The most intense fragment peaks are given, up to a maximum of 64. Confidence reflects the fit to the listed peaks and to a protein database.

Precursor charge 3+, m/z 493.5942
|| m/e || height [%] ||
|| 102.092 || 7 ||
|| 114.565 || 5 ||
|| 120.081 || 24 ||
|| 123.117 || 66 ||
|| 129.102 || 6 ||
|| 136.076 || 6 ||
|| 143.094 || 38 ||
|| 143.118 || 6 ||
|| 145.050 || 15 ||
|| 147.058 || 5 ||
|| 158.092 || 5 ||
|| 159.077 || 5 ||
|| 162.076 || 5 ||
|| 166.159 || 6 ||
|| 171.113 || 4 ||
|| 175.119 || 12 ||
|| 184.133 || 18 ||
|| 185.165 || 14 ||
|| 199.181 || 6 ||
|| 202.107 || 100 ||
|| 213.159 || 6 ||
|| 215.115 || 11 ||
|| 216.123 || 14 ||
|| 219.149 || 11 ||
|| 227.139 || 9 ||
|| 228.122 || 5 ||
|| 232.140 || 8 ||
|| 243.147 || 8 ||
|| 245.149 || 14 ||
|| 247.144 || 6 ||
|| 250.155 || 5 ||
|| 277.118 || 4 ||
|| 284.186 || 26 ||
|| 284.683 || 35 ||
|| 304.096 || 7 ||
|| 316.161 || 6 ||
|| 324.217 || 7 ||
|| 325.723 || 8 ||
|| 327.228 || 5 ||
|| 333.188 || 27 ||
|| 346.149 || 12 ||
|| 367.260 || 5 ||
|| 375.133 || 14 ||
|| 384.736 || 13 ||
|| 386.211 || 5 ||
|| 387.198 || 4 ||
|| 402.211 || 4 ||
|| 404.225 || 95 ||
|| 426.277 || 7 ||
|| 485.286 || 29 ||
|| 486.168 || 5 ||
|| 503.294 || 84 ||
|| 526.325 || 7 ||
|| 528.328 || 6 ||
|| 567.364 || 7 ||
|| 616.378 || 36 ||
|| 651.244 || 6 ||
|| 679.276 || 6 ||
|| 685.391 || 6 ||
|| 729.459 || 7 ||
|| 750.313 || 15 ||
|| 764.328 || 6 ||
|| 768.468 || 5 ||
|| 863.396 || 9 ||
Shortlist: {"VFEC[Propionamide]EALLVATGR": 0.70, "another sequence or form": 0.30}
Neutral mass: 1477.761 Da
Ion assignments: 175.119 -> y1; 232.140 -> y2; 333.188 -> y3; 404.225 -> y4; 503.294 -> y5; 616.378 -> y6; 729.459 -> y7; 247.144 -> b2; 679.276 -> b5; 750.313 -> b6; 863.396 -> b7; 158.092 -> y1-NH3; 215.115 -> y2-NH3; 316.161 -> y3-NH3; 386.211 -> y4-H2O; 387.198 -> y4-NH3; 485.286 -> y5-H2O; 243.147 -> y5-H2O++; 219.149 -> a2; 143.118 -> VA-CO internal; 159.077 -> TG internal; 171.113 -> VA internal; 185.165 -> LV-CO internal; 213.159 -> LV internal; 277.118 -> FE internal; 304.096 -> EC[Propionamide] internal; 375.133 -> C[Propionamide]EA internal; 120.081 -> F immonium

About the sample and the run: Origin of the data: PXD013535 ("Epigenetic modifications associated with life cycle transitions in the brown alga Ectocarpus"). Species of origin: Ectocarpus siliculosus. Conditions of this sample: strain: Ec32; material: histones from isolated nuclei; extract: acid-extracted histones, SDS-PAGE gel band, protease digest. The digestion used trypsin. Instrument: Q Exactive HF-X, HCD.